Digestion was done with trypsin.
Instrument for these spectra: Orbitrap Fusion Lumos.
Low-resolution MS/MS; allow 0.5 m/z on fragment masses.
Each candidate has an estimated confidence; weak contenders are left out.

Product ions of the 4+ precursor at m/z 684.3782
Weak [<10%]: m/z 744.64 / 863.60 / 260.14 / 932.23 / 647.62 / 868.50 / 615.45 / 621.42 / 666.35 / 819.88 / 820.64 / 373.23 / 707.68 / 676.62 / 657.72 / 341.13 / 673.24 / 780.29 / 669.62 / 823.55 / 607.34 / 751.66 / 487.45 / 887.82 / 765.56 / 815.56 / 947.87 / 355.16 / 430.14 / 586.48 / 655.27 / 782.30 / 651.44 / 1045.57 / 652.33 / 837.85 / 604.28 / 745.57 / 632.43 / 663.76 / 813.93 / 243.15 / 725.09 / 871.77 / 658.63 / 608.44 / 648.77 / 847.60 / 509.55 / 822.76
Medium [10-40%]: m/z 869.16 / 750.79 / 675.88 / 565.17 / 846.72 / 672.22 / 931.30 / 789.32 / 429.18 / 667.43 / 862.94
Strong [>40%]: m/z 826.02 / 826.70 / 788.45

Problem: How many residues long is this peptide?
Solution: It contains 26 residues.

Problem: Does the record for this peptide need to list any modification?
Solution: No reportable modification.

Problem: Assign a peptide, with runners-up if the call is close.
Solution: {"MQLLEIITTDKTSKDTTASAVAVGLK": "very strong"}

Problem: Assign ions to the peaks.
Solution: [(487.45, "y5+"), (586.48, "y6+"), (744.64, "y8+"), (815.56, "y9+"), (725.09, "y15++"), (846.72, "y17++"), (750.79, "y22+++"), (788.45, "y23+++"), (373.23, "b3+"), (615.45, "b5+"), (863.60, "b25+++"), (823.55, "b7-H2O+"), (260.14, "b2+ or y2+"), (826.02, "y24+++ or b24+++"), (745.57, "y8+ isotope")]

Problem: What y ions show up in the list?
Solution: y5, y6, y8, y9, y15, y17, y22 and y23.

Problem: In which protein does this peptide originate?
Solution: Trifunctional enzyme subunit alpha, mitochondrial (Hadha, Q64428), residues 506 to 531.

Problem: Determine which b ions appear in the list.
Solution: b3, b5 and b25.

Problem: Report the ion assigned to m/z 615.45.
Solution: m/z 615.45: b5+, the first 5 residues (MQLLE), charge 1+.